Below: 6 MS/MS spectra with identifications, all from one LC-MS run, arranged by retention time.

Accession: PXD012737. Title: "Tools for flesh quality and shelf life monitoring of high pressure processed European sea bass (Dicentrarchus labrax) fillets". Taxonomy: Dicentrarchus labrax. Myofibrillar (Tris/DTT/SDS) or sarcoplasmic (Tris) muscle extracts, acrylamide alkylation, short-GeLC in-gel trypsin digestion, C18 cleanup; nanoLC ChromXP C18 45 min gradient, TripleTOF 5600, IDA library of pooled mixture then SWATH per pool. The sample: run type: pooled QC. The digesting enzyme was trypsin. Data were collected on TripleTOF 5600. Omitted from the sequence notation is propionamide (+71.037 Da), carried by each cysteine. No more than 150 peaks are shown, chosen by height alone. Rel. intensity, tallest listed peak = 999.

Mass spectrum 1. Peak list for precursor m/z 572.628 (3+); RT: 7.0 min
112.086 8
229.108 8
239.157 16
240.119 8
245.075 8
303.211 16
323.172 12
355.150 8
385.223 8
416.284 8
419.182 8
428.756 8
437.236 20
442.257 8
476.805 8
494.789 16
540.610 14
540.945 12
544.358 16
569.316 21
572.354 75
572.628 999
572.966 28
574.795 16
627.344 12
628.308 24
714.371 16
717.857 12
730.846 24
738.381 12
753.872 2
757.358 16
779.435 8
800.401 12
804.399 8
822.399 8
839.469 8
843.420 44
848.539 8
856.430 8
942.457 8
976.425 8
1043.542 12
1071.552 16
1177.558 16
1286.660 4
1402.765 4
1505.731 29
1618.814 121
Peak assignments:
323.172	y5++
437.236	y7++ +VE
730.846	y12++
385.223	b3+ +VRE
627.344	b5+ +LE
714.371	b6+ +S
843.420	b7+ +E
1071.552	b9+ +VE
442.257	y3-NH3+
628.308	y5-NH3+
757.358	y6-NH3+
856.430	y7-NH3+
800.401	y13-NH3++
572.628	parent+++
112.086	R-NH3 immonium
572.966	parent+++ isotope
Call: VRELESEVEGEQRR (high)
Precursor neutral mass: 1714.862 Da

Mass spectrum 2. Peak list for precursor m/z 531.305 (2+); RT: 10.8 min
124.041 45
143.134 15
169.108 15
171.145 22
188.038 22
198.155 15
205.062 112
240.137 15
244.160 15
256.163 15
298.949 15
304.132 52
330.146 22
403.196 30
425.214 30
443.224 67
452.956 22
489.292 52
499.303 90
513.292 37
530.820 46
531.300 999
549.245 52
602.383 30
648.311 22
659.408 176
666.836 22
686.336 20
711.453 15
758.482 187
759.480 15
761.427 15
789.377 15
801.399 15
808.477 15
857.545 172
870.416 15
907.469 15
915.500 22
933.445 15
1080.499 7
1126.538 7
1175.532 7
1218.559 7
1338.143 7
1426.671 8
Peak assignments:
602.383	y5+
659.408	y6+ +G
758.482	y7+ +V
857.545	y8+ +V
205.062	b2+ +GM[+15.9949]
304.132	b3+ +V
403.196	b4+ +V
915.500	b9+
499.303	parent-CH4SO++
531.300	parent++
256.163	int VVG
759.480	y7+ isotope
Call: GM[+15.9949]VVGIKVDK (very high)
Precursor neutral mass: 1060.595 Da

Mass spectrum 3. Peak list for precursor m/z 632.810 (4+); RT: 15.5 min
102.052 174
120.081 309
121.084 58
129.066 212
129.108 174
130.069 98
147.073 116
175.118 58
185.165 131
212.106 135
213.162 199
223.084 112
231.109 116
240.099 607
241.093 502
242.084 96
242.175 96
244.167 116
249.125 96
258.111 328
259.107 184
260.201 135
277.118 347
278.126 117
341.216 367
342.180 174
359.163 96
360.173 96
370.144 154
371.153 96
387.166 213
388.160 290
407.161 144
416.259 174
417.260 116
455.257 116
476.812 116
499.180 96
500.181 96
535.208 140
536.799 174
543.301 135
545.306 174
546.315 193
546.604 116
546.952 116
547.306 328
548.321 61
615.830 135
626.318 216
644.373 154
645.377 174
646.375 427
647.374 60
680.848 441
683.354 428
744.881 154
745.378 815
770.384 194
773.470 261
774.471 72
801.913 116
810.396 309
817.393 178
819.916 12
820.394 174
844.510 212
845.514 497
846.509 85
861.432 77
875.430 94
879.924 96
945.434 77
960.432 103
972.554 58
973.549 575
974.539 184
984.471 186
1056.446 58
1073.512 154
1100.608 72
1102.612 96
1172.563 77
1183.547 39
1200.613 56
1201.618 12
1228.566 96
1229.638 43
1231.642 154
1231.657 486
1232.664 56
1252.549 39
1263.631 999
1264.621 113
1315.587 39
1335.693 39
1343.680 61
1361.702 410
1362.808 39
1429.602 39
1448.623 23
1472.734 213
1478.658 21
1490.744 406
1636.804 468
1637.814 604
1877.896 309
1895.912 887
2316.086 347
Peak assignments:
244.167	y2+ +PK
341.216	y3+ +P
455.257	y4+ +N
683.354	y6+ +PM
342.180	y6++
770.384	y7+ +S
984.471	y9+ +DV
1228.566	y11+ +ED
2316.086	y20+
810.396	y21+++ +L
213.162	b2+ +VL
1073.512	b9+
1172.563	b10+ +V
879.924	b15++
185.165	a2+
1264.621	parent++
Call: VLDTEEERTVKEDDVSPMNPPK (high)
Precursor neutral mass: 2527.211 Da
Another precursor seems to contribute: EQFEEEQEAKVELQR/3 at m/z 631.31, with y1+ 175.118, y3+ 416.259, y4+ 545.306, y5+ 644.373, y8+ 972.554, y9+ 1100.608

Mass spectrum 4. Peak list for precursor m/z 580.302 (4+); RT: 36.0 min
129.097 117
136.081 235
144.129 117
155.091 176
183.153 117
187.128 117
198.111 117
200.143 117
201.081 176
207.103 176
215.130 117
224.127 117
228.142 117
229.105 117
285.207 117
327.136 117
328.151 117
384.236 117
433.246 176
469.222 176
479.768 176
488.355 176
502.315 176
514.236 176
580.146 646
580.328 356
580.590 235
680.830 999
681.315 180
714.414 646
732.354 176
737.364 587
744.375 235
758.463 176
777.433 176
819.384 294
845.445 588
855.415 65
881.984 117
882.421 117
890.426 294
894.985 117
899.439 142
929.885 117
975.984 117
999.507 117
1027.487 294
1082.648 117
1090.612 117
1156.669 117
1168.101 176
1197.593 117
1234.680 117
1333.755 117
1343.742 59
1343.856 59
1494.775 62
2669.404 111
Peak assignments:
433.246	y5+
819.384	y9+
890.426	y10+ +A
1027.487	y11+ +H
514.236	y11++
1197.593	y13+ +AV
680.830	y14++ +Y
737.364	y15++ +L
845.445	b8+
479.768	b9++ +L
Call: ASNKLLAM[+15.9949]LYAVHAGAEEAAGSK (high)
Precursor neutral mass: 2317.179 Da

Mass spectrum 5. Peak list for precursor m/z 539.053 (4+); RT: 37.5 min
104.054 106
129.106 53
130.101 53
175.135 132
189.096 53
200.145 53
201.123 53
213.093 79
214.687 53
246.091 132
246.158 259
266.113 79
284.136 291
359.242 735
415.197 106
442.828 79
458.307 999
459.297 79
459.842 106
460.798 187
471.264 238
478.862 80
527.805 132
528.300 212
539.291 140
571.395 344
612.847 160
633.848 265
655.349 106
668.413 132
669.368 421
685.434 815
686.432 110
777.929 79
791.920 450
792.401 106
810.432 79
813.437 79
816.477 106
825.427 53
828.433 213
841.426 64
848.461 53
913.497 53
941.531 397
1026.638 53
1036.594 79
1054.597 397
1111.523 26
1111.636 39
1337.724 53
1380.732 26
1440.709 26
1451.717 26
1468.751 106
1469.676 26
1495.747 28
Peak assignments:
246.158	y2+ +AR
359.242	y3+ +L
458.307	y4+ +V
571.395	y5+ +L
685.434	y6+ +N
816.477	y7+ +M
828.433	b7+
941.531	b8+ +L
471.264	b8++
1054.597	b9+ +L
527.805	b9++
633.848	b11++ +PD
1337.724	b12+ +A
669.368	b12++
1468.751	b13+ +M
791.920	b14++ +N
848.461	b15++ +L
668.413	y6-NH3+
810.432	b7-H2O+
1036.594	b9-H2O+
1451.717	b13-NH3+
246.091	int MN
104.054	M immonium
686.432	y6+ isotope
Call: KIQHSYALLPDAMNLVLAR (very high)
Precursor neutral mass: 2152.183 Da

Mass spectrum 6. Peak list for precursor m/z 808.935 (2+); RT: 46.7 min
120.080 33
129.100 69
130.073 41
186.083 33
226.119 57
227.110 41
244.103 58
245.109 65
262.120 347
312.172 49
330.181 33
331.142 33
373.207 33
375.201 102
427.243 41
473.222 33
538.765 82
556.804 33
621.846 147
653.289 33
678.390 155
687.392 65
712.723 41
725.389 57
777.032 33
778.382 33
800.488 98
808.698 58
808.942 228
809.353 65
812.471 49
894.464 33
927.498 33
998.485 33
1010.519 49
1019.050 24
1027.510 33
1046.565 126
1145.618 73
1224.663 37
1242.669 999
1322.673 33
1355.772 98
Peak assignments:
687.392	y6+
800.488	y7+ +L
1046.565	y9+ +DM
1145.618	y10+ +V
1242.669	y11+ +P
621.846	y11++
1355.772	y12+ +L
678.390	y12++
262.120	b2+ +FN
375.201	b3+ +L
1224.663	y11-H2O+
1027.510	b9-NH3+
808.942	parent++
120.080	F immonium
Call: FNLPVDMLNLELAK (high)
Precursor neutral mass: 1615.855 Da